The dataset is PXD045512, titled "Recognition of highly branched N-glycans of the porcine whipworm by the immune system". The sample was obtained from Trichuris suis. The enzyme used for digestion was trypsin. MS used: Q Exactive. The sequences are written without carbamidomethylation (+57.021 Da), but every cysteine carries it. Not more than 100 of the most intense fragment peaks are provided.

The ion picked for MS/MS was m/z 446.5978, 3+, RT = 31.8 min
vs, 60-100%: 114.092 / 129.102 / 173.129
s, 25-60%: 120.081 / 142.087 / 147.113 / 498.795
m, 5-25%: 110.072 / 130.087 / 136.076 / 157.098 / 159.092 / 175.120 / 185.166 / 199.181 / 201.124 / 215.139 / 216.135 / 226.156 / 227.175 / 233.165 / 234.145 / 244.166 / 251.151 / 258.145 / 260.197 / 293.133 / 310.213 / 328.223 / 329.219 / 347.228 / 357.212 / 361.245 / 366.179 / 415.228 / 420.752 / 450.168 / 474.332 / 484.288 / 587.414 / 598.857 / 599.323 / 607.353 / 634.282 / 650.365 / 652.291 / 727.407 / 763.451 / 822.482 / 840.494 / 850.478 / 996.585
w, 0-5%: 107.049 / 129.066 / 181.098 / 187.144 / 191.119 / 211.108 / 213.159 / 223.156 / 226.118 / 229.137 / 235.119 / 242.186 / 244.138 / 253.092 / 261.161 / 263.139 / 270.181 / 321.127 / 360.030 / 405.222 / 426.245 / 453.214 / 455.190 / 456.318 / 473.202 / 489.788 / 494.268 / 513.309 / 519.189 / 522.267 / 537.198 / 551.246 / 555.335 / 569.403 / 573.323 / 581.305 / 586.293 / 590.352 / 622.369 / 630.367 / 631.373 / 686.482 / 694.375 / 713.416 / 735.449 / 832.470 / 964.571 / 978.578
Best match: (ac)-VSIGVLKDHLSK [99%]
Mods: acetylation on the N-terminus | Elemental formula: C60H104N16O18 | Mass error: +0.1 ppm | From protein: Globin domain-containing protein (M513_08748, A0A085N7E6) | Taxon: Trichuris suis
Annotated peaks:
* 110.072 = H immonium
* 114.092 = a1
* 129.102 = y1-H2O
* 130.087 = y1-NH3
* 142.087 = b1
* 147.113 = y1
* 157.098 = internal GV
* 185.166 = internal VL-CO
* 201.124 = a2
* 211.108 = b2-H2O
* 213.159 = internal VL
* 216.135 = y2-H2O
* 223.156 = internal HL-CO
* 234.145 = y2
* 242.186 = internal LK
* 251.151 = internal HL
* 253.092 = internal DH
* 258.145 = internal SIG
* 270.181 = internal IGV
* 329.219 = y3-H2O
* 347.228 = y3
* 357.212 = internal LKD
* 366.179 = internal DHL
* 420.752 = y7 2+
* 484.288 = y4
* 489.788 = y9-H2O 2+
* 498.795 = y9 2+
* 555.335 = y10 2+
* 581.305 = y5-H2O
* 598.857 = y11 2+
* 727.407 = y6
* 822.482 = y7-H2O
* 840.494 = y7
* 978.578 = y9-H2O
* 996.585 = y9